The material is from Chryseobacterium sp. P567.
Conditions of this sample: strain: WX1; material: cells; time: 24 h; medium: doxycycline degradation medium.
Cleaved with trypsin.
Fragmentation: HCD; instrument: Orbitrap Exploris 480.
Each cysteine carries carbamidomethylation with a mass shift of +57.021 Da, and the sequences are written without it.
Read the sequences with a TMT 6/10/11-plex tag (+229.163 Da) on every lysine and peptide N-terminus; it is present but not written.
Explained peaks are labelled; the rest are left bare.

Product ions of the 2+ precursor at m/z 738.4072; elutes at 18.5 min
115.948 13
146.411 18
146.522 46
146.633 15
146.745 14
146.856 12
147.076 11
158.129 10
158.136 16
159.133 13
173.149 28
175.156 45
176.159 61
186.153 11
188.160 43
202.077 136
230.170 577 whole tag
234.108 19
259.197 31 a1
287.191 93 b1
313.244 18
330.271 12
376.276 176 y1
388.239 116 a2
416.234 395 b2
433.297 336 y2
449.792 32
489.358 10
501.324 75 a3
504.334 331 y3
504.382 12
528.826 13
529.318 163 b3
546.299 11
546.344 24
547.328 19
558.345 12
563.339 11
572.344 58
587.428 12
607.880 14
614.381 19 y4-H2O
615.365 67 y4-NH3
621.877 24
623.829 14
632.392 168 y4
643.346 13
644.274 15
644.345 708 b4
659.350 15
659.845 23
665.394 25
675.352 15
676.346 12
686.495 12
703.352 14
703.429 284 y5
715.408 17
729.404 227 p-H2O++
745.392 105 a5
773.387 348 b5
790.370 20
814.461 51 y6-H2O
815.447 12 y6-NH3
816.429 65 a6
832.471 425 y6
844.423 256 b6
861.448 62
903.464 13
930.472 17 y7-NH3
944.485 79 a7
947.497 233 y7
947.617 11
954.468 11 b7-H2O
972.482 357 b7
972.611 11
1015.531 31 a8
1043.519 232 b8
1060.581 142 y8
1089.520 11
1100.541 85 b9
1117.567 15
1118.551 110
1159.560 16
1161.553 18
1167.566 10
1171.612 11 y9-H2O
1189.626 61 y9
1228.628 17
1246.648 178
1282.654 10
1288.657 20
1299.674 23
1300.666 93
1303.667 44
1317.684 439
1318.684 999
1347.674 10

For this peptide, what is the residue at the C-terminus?
It is lysine (K).

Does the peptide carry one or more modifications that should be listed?
No modification to report.

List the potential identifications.
  GEIDEAQAGK [0.99]

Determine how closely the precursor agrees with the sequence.
Calc. m/z 738.4089, error -2.3 ppm.

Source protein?
Efflux RND transporter periplasmic adaptor subunit (EU348_05145, A0A411DJS4, Chryseobacterium indologenes), residues 246 to 255; it is shared, with other genes numbering 4.

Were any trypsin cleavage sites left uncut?
It has none.